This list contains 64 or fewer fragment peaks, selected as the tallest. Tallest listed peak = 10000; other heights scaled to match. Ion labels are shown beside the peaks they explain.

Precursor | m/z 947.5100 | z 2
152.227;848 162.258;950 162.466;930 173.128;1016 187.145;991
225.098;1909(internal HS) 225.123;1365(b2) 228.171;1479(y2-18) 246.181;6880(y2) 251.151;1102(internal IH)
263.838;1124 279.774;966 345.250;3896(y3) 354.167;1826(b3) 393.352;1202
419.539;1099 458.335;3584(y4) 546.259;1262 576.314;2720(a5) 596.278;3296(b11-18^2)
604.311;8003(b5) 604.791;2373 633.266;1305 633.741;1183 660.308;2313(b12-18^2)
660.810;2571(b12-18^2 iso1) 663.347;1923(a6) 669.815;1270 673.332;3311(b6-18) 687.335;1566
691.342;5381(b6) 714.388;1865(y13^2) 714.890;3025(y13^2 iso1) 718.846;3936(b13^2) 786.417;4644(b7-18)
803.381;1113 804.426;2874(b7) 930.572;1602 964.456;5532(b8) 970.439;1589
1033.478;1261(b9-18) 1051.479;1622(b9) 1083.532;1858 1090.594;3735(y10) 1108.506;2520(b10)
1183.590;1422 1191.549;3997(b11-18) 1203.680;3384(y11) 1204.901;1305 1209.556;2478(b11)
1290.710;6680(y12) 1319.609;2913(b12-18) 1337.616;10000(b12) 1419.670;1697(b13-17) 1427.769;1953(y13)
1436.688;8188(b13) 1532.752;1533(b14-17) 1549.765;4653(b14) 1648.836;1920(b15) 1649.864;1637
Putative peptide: (pyro)-QLEIHSIC(cam)SGTQVLVVK, 0.99
Modifications: cyclisation to pyroglutamate on the N-terminus and carbamidomethylation on C8 | Molecular formula: C83H140N22O26S | Precursor mass error: +1.3 ppm | Explained intensity: 82% | Cleavages seen: 14 of 16 | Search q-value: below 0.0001 | Protein match: T9SS C-terminal target domain-containing protein (Fjoh_3818, A5FD96) | Residues: 245-261 | Protein's organism: Flavobacterium johnsoniae

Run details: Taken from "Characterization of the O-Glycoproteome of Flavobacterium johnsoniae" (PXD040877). The analysed material came from Flavobacterium johnsoniae UW101. Experimental condition: strain: UW101; extract: SDS-PAGE gel bands, trypsin digest. Digestion enzyme: trypsin. MS used: Orbitrap Fusion Lumos.